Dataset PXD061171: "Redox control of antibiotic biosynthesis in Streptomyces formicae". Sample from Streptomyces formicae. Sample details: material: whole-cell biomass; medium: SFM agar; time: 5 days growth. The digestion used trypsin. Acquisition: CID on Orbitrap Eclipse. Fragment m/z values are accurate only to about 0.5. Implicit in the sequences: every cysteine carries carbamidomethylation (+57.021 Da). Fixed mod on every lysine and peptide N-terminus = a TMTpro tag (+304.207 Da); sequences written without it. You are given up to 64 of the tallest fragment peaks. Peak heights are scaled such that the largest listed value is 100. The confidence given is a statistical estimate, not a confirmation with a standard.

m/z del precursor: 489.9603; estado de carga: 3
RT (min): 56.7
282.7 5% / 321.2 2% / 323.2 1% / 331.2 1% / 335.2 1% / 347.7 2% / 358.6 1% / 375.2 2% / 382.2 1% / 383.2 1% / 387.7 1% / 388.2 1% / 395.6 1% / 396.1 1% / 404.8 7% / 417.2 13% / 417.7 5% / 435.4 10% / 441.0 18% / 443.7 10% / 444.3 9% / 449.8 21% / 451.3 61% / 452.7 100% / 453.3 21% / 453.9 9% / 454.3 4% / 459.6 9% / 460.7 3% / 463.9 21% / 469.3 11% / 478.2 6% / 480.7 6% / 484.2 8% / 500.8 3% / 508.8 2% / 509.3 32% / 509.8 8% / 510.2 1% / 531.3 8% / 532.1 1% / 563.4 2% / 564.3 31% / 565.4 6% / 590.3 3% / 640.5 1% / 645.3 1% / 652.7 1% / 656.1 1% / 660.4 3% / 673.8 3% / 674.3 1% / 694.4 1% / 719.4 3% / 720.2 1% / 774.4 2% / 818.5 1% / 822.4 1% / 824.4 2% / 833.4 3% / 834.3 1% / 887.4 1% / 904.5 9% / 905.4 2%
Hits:
1) VGEENALK - 98%
PTMs: only the fixed ones
Calculated monoisotopic mass: 1466.8590 Da
Mass error: +0.1 ppm
Share of listed intensity explained: 56%
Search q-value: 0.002
Organism: Streptomyces formicae
Precursor neutral mass: 1466.859 Da
Identified fragments: 282.7 y2^2; 417.2 b5^2; 443.7 b6-18^2; 451.3 y1; 452.7 b6^2; 484.2 parent-18^3; 509.3 b7^2; 564.3 y2; 565.4 y2+i; 590.3 b3; 719.4 b4; 720.2 b4+i; 833.4 b5; 834.3 b5+i; 904.5 b6; 905.4 b6+i